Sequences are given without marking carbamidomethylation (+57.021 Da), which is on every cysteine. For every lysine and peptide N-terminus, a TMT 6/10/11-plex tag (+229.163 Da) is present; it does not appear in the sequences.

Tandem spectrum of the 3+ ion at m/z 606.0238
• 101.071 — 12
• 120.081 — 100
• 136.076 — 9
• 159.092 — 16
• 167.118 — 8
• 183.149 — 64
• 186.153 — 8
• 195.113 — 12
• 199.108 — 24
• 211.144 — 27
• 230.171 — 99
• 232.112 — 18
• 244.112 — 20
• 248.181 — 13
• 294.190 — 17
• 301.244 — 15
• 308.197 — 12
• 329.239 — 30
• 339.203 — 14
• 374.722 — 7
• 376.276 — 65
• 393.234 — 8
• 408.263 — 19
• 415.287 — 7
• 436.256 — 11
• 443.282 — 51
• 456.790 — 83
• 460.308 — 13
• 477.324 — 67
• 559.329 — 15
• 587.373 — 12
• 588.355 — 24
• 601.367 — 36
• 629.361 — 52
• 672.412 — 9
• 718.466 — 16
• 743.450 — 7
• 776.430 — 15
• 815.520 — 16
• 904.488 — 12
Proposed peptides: {"VNWFQPPLQTK": "99%"}
Chemical formula: C81[13C]8H136N18[15N]2O20
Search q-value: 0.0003
Precursor neutral mass: 1815.050 Da
Stretches of unproven order: L8-Q9
Fragment assignments: immonium Q 101.071, immonium F 120.081, immonium W 159.092, int PP-CO 167.118, int PL-CO 183.149, int PP 195.113, int PL 211.144, whole tag 230.171, y3-H2O^2 294.190, a1 301.244, int PPL 308.197, b1 329.239, int PLQ 339.203, y1 376.276, y5^2 408.263, a2 415.287, int QPPL 436.256, b2 443.282, y6^2 456.790, y2 477.324, y3-H2O 587.373, y3-NH3 588.355, a3 601.367, b3 629.361, y4 718.466, b4 776.430, y5 815.520, b5 904.488

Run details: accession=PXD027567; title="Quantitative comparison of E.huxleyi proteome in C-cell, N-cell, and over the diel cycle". The sample originates from Emiliania huxleyi. Quantitative TMT proteomics of whole-cell Emiliania huxleyi proteome over a 24 hour light/dark cycle, and comparing calcifying C-cells with non-calcifying N-cells. The design samples time points across the diel cycle. Proteolysis was carried out with trypsin. Instrument: Q Exactive HF, HCD.